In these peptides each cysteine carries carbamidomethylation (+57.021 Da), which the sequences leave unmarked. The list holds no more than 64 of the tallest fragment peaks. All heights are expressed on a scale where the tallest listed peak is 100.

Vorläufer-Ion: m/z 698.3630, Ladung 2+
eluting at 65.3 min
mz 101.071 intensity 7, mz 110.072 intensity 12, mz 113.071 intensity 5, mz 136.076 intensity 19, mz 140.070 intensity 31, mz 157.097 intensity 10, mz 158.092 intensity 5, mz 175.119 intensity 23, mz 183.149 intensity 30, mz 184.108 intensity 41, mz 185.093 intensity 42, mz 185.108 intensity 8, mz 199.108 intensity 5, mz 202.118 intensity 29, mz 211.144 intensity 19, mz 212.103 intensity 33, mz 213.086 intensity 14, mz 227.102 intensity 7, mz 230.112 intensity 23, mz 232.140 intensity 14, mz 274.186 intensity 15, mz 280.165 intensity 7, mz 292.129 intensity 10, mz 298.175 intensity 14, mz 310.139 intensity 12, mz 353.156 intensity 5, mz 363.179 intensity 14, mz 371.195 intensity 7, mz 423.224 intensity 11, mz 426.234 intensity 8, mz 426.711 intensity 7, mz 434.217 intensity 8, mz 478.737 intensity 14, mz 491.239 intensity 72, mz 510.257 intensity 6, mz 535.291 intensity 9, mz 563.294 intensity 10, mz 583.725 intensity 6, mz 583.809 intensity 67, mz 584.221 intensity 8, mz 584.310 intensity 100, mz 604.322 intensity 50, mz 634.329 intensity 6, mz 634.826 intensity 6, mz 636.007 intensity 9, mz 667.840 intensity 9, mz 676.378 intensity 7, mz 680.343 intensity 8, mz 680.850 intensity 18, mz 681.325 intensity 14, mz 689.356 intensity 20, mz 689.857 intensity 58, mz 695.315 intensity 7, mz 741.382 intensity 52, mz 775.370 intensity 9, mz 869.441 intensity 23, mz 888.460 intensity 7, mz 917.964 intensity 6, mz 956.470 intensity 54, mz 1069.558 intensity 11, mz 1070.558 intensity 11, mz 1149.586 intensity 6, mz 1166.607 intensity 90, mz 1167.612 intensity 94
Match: QTPLSQHIGAMGR
Probability: 99%
Alternative assignments: none found
Chemical formula: C58H98N20O18S
Calculated mass: 1394.7089 Da
Matched intensity: 72%
Bond coverage: 12 of 12
Stretches of unproven order: none
Annotation:
mz 101.071 intensity 7 [a1], mz 110.072 intensity 12 [immonium H], mz 113.071 intensity 5 [unassigned], mz 136.076 intensity 19 [unassigned], mz 140.070 intensity 31 [unassigned], mz 157.097 intensity 10 [unassigned], mz 158.092 intensity 5 [y1-NH3], mz 175.119 intensity 23 [y1], mz 183.149 intensity 30 [internal PL-CO], mz 184.108 intensity 41 [unassigned], mz 185.093 intensity 42 [unassigned], mz 185.108 intensity 8 [unassigned], mz 199.108 intensity 5 [internal TP], mz 202.118 intensity 29 [a2], mz 211.144 intensity 19 [internal PL], mz 212.103 intensity 33 [b2-H2O], mz 213.086 intensity 14 [b2-NH3], mz 227.102 intensity 7 [unassigned], mz 230.112 intensity 23 [b2], mz 232.140 intensity 14 [y2], mz 274.186 intensity 15 [unassigned], mz 280.165 intensity 7 [internal PLS-H2O], mz 292.129 intensity 10 [unassigned], mz 298.175 intensity 14 [internal PLS], mz 310.139 intensity 12 [b3-NH3], mz 353.156 intensity 5 [internal SQH], mz 363.179 intensity 14 [y3], mz 371.195 intensity 7 [y7++], mz 423.224 intensity 11 [b4-NH3], mz 426.234 intensity 8 [internal PLSQ], mz 426.711 intensity 7 [y8-NH3++], mz 434.217 intensity 8 [y4], mz 478.737 intensity 14 [y9++], mz 491.239 intensity 72 [y5], mz 510.257 intensity 6 [b5-NH3], mz 535.291 intensity 9 [unassigned], mz 563.294 intensity 10 [internal PLSQH], mz 583.725 intensity 6 [unassigned], mz 583.809 intensity 67 [y11++], mz 584.221 intensity 8 [unassigned], mz 584.310 intensity 100 [unassigned], mz 604.322 intensity 50 [y6], mz 634.329 intensity 6 [y12++], mz 634.826 intensity 6 [y12++ iso1], mz 636.007 intensity 9 [unassigned], mz 667.840 intensity 9 [unassigned], mz 676.378 intensity 7 [internal PLSQHI], mz 680.343 intensity 8 [unassigned], mz 680.850 intensity 18 [unassigned], mz 681.325 intensity 14 [unassigned], mz 689.356 intensity 20 [precursor-H2O++], mz 689.857 intensity 58 [precursor-NH3++], mz 695.315 intensity 7 [unassigned], mz 741.382 intensity 52 [y7], mz 775.370 intensity 9 [b7-NH3], mz 869.441 intensity 23 [y8], mz 888.460 intensity 7 [b8-NH3], mz 917.964 intensity 6 [unassigned], mz 956.470 intensity 54 [y9], mz 1069.558 intensity 11 [y10], mz 1070.558 intensity 11 [y10 iso1], mz 1149.586 intensity 6 [y11-NH3], mz 1166.607 intensity 90 [y11], mz 1167.612 intensity 94 [y11 iso1]

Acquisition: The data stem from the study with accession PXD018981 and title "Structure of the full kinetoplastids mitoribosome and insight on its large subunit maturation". Organisms in this study: Leishmania tarentolae and Trypanosoma cruzi cruzi. Protease used: trypsin. Acquisition instrument: Q Exactive.